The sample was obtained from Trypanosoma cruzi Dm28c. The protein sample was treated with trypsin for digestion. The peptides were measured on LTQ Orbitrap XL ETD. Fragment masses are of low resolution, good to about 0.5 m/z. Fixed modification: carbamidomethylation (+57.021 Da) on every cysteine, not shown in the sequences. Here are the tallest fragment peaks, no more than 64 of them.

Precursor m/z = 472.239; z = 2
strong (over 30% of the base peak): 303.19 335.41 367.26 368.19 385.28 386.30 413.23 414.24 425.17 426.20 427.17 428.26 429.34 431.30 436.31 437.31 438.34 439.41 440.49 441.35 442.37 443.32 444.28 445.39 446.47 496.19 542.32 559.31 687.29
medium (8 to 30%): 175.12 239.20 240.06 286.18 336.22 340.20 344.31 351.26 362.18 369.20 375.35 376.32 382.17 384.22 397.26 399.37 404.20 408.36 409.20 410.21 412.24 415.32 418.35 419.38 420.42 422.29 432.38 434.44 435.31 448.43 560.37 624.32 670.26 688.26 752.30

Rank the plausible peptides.
QQQQQQR
Chance of being right: 0.99

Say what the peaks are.
y1: 175.12
b2-H2O: 239.20
y2-NH3: 286.18
y2: 303.19
y5²⁺: 344.31
b3-NH3: 368.19
b3-NH3 isotope: 369.20
b3: 385.28
y6²⁺: 408.36
y3-H2O: 413.23
y3: 431.30
y3 isotope: 432.38
y4: 559.31
y4 isotope: 560.37
b5-NH3: 624.32
y5: 687.29
y5 isotope: 688.26
b6-NH3: 752.30

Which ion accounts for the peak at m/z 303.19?
m/z 303.19 is identified as y2, representing the last 2 residues (QR), charge 1+.

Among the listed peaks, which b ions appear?
b3.

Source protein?
Non-specific serine/threonine protein kinase (TCDM_09226, V5B617), residues 809 to 815; the same sequence is also encoded elsewhere (other genes: 25).